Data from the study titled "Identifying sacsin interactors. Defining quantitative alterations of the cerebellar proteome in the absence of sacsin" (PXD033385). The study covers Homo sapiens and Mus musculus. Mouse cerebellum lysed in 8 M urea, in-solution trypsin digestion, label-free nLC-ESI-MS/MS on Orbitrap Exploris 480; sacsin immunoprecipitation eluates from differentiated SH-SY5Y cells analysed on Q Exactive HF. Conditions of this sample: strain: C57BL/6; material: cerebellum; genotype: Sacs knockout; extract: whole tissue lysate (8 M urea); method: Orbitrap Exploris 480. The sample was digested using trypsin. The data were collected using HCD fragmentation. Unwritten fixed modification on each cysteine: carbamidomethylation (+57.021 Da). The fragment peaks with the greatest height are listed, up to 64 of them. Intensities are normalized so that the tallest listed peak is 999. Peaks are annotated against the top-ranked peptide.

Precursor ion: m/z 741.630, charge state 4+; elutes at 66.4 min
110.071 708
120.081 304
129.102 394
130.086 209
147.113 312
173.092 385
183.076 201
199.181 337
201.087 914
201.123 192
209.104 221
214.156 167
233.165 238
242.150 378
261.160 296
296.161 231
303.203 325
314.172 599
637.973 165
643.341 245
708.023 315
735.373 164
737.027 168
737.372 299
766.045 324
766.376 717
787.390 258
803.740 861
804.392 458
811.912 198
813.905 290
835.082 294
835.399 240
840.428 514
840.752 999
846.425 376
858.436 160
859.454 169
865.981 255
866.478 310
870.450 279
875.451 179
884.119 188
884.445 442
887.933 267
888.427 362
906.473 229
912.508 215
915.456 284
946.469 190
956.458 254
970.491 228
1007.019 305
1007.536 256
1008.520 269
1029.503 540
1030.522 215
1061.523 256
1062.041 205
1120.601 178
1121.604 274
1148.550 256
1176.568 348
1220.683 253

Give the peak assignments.
y1 +K: 147.113
y3 +GV: 303.203
y6 +PQD: 643.341
y8 +GS: 787.390
y9 +A: 858.436
y10 +G: 915.456
y11 +N: 1029.503
y12 +F: 1176.568
y17²⁺: 887.933
y18²⁺ +H: 956.458
y18³⁺: 637.973
y20²⁺ +PL: 1061.523
y20³⁺: 708.023
y21³⁺ +S: 737.027
y22²⁺ +S: 1148.550
y22³⁺: 766.045
y23³⁺ +L: 803.740
y24³⁺ +Q: 846.425
y25³⁺ +L: 884.119
b2 +EA: 201.087
b3 +L: 314.172
y1-H2O: 129.102
y1-NH3: 130.086
y9-H2O: 840.428
b2-H2O: 183.076
b3-H2O: 296.161
a2: 173.092
precursor-NH3⁴⁺: 737.372
int. LS: 201.123
int. LQ-CO: 214.156
int. LQ: 242.150
imm(H): 110.071
imm(F): 120.081
y22³⁺ isotope: 766.376
y17²⁺ isotope: 888.427

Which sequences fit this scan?
EALLQLSSPLHFVNTHFNGAGSPQDGVK, 99%

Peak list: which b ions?
b2 and b3.

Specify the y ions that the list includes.
y1, y3, y6, y8, y9, y10, y11, y12, y17, y18, y20, y21, y22, y23, y24 and y25.